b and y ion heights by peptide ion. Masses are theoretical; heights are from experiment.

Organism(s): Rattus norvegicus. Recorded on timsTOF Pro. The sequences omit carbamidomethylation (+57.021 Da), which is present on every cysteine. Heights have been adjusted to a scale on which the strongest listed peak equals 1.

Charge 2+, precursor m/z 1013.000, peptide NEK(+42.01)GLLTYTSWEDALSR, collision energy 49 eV
1) 262.151: 0.496 y2
2) 375.235: 0.607 y3
3) 414.198: 1.000 b3
4) 446.272: 0.590 y4
5) 471.220: 0.949 b4
6) 561.299: 0.744 y5
7) 584.304: 0.786 b5
8) 690.342: 0.957 y6
9) 697.388: 0.453 b6
10) 798.436: 0.837 b7
11) 876.421: 0.854 y7
12) 961.499: 0.342 b8
13) 963.453: 0.598 y8
14) 1064.501: 0.427 y9
15) 1149.579: 0.205 b10
16) 1227.564: 0.436 y10
17) 1328.612: 0.376 y11
18) 1335.658: 0.410 b11
19) 1441.696: 0.342 y12
20) 1611.801: 0.179 y14

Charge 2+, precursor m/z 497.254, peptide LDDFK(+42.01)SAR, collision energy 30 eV
1) 229.118: 0.421 b2
2) 344.145: 0.258 b3
3) 491.214: 0.170 b4
4) 503.294: 1.000 y4
5) 650.362: 0.803 y5
6) 765.389: 0.224 y6
7) 880.416: 0.530 y7

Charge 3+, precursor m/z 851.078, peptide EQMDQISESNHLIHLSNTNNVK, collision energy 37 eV
1) 258.108: 0.267 b2
2) 513.770: 1.000 y9++
3) 632.234: 0.644 b5
4) 745.319: 0.495 b6
5) 752.405: 0.832 y13++
6) 776.390: 0.544 y7
7) 795.921: 0.861 y14++
8) 832.351: 0.356 b7
9) 860.442: 0.653 y15++
10) 889.474: 0.683 y8
11) 903.958: 0.960 y16++
12) 960.500: 0.871 y17++
13) 1024.530: 0.584 y18++
14) 1026.533: 0.297 y9
15) 1082.043: 0.911 y19++
16) 1139.617: 0.426 y10
17) 1147.563: 0.446 y20++
18) 1203.061: 0.436 b21++
19) 1525.695: 0.218 b13

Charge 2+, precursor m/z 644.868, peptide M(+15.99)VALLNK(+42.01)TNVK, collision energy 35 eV
1) 246.181: 0.775 y2
2) 247.111: 0.444 b2
3) 318.148: 1.000 b3
4) 360.224: 0.369 y3
5) 431.232: 0.531 b4
6) 461.272: 0.325 y4
7) 544.316: 0.244 b5
8) 631.377: 0.306 y5
9) 658.359: 0.544 b6
10) 745.420: 0.438 y6
11) 858.504: 0.344 y7
12) 971.588: 0.475 y8
13) 1042.625: 0.644 y9
14) 1043.555: 0.250 b9
15) 1141.694: 0.419 y10

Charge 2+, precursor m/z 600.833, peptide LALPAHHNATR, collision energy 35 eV
1) 347.204: 0.172 y3
2) 461.247: 0.498 y4
3) 598.306: 0.512 y5
4) 735.365: 0.135 y6
5) 740.420: 0.129 b7
6) 806.402: 0.191 y7
7) 854.463: 0.089 b8
8) 903.454: 1.000 y8
9) 1016.538: 0.106 y9
10) 1026.548: 0.073 b10